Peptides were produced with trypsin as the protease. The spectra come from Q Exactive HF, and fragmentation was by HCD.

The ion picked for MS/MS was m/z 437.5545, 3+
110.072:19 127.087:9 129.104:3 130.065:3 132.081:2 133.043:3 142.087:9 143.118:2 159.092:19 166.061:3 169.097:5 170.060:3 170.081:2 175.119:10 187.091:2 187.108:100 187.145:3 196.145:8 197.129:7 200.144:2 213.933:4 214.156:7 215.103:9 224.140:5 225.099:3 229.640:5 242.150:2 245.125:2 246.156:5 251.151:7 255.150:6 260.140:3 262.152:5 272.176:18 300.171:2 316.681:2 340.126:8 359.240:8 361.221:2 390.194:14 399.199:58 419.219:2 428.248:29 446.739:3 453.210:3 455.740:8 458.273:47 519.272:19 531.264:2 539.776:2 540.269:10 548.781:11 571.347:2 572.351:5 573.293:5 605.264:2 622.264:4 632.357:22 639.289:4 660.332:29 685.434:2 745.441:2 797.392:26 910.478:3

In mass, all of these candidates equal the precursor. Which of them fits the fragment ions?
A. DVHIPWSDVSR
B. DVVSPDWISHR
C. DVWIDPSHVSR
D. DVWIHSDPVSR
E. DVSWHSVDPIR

D

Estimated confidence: 0.99
Peak labels:
y1 175.119
y2 262.152
y3 361.221
y4 458.273
y4^2 229.640
y6 660.332
y7 797.392
y7^2 399.199
y8 910.478
y8^2 455.740
y9^2 548.781
b2 215.103
y2-17 245.125
y7-18^2 390.194
y8-18^2 446.739
y9-18^2 539.776
y9-17^2 540.269
a2 187.108
internal PV 197.129
internal HS 225.099
internal IH 251.151
internal WI-28 272.176
internal WI 300.171
internal HSD 340.126
internal IHSD 453.210
imm(H) 110.072
imm(W) 159.092